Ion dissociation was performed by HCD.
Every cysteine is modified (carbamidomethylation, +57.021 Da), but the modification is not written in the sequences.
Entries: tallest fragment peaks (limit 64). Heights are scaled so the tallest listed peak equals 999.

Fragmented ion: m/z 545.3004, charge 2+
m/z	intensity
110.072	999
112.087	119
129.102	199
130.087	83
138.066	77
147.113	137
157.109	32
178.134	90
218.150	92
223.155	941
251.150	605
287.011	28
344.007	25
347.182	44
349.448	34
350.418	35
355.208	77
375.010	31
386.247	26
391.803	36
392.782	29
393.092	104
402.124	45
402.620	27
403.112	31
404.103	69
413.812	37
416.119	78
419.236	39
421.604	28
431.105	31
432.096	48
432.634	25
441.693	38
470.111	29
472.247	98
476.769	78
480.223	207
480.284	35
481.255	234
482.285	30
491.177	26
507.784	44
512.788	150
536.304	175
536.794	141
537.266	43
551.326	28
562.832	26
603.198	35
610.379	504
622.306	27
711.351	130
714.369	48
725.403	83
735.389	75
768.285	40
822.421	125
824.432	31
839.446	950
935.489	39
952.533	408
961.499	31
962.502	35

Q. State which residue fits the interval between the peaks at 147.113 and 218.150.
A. The separation is 71.037, consistent with alanine (A) at residue mass 71.037.

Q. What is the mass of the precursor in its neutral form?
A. The expression (m/z − 1.00728) × 2 evaluates to 1088.586 Da.

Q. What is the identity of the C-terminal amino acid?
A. Lysine [K].

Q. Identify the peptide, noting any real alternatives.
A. HINDVRHAK
P(correct): 99%
Competing matches: n/a

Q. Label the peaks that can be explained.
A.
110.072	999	immonium H
112.087	119	immonium R-NH3
129.102	199	y1-H2O
130.087	83	y1-NH3
138.066	77	none
147.113	137	y1
157.109	32	none
178.134	90	none
218.150	92	y2
223.155	941	a2
251.150	605	b2
287.011	28	none
344.007	25	none
347.182	44	b3-H2O
349.448	34	none
350.418	35	none
355.208	77	y3
375.010	31	none
386.247	26	none
391.803	36	none
392.782	29	none
393.092	104	none
402.124	45	none
402.620	27	none
403.112	31	none
404.103	69	none
413.812	37	none
416.119	78	none
419.236	39	none
421.604	28	none
431.105	31	none
432.096	48	none
432.634	25	none
441.693	38	none
470.111	29	none
472.247	98	b8^2
476.769	78	y8^2
480.223	207	b4
480.284	35	none
481.255	234	none
482.285	30	none
491.177	26	none
507.784	44	none
512.788	150	none
536.304	175	none
536.794	141	none
537.266	43	none
551.326	28	none
562.832	26	none
603.198	35	none
610.379	504	y5
622.306	27	none
711.351	130	none
714.369	48	none
725.403	83	y6
735.389	75	b6
768.285	40	none
822.421	125	y7-NH3
824.432	31	none
839.446	950	y7
935.489	39	none
952.533	408	y8
961.499	31	none
962.502	35	none

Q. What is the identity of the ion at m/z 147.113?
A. What appears at m/z 147.113 is y1, namely the last residue (K), charge 1+.